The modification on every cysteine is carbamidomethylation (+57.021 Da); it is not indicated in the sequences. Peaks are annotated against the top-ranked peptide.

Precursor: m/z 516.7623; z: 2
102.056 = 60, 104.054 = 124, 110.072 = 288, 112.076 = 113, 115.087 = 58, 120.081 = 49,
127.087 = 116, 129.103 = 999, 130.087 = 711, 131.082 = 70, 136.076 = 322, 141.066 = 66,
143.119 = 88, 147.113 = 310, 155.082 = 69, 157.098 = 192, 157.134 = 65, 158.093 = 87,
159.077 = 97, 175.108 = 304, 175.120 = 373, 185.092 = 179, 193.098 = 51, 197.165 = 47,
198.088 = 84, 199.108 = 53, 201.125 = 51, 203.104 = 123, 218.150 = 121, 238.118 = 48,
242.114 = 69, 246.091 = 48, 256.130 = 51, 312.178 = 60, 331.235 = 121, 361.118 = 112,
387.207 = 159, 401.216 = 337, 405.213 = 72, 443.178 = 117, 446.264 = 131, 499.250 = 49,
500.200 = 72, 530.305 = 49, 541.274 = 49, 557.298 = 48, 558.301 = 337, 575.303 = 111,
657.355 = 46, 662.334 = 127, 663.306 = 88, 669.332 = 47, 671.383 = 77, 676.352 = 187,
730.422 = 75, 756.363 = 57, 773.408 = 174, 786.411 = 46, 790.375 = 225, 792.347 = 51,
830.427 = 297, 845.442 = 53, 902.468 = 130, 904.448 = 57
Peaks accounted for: 102.056 -> E immonium; 129.103 -> y1-18; 130.087 -> y1-17; 147.113 -> y1; 175.108 -> a2; 185.092 -> b2-18; 201.125 -> y2-17; 203.104 -> b2; 218.150 -> y2; 238.118 -> int(TGP-18); 242.114 -> b3-18; 256.130 -> int(TGP); 331.235 -> y3; 387.207 -> y7^2+; 443.178 -> int(PTED); 446.264 -> y4; 557.298 -> y5-18; 575.303 -> y5; 676.352 -> y6; 773.408 -> y7; 830.427 -> y8
Top candidate: TTGPTEDLAK (prob. 99%)
PTMs: none
Calculated mass: 1031.5135 Da
Bonds covered: 8 of 9
Species: Neurospora crassa
Precursor neutral mass: 1031.510 Da
Residues whose order the peaks leave open: none

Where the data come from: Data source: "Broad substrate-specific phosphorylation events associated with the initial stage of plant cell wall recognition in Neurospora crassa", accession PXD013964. Sample: Neurospora crassa. Sample conditions: strain: FGSC 2489; genotype: wild type; medium: Vogel's salts, pre-grown on 2% sucrose; treatment: cellobiose; dose: 0.5%; time: 2 minute. Digestion: trypsin. Analysis was carried out on Q Exactive.